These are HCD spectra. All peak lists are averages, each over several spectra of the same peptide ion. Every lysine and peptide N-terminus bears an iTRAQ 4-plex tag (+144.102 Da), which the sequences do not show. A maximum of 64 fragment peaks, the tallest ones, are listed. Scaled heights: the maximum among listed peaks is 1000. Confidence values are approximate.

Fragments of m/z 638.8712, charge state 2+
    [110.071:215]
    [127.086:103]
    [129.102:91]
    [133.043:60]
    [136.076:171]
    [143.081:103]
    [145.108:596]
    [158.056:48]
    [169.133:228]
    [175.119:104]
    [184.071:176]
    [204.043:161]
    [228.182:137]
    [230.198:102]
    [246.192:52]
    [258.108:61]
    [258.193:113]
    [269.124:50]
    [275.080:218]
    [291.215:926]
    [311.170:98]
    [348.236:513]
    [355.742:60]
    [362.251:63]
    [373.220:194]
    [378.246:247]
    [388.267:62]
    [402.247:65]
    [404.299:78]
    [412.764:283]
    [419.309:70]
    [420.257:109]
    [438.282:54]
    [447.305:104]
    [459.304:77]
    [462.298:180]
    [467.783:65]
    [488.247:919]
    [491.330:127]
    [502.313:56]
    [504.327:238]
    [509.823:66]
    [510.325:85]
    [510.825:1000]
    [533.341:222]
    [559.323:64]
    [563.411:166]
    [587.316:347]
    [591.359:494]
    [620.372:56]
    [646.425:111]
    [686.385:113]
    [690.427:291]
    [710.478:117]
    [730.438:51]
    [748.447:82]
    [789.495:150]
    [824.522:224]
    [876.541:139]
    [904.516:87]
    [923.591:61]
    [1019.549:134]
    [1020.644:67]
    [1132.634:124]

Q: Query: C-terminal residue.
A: The residue is lysine (K).

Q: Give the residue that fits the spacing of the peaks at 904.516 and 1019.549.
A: Gap of 115.033 observed, consistent with residue mass 115.027 for aspartate (D).

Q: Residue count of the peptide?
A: It contains 10 residues.

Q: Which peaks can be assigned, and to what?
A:
y1 291.215
y2 348.236
y3 447.305
y4 504.327
y5 591.359
y6 690.427
y7 789.495
y8 904.516
y9 1019.549
b1 258.193
b2 373.220
b3 488.247
b4 587.316
b5 686.385
a1 230.198
a4 559.323
cleaved tag 145.108

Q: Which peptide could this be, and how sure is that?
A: IDDVVSGVGK [99%]

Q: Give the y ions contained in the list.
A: y1, y2, y3, y4, y5, y6, y7, y8 and y9.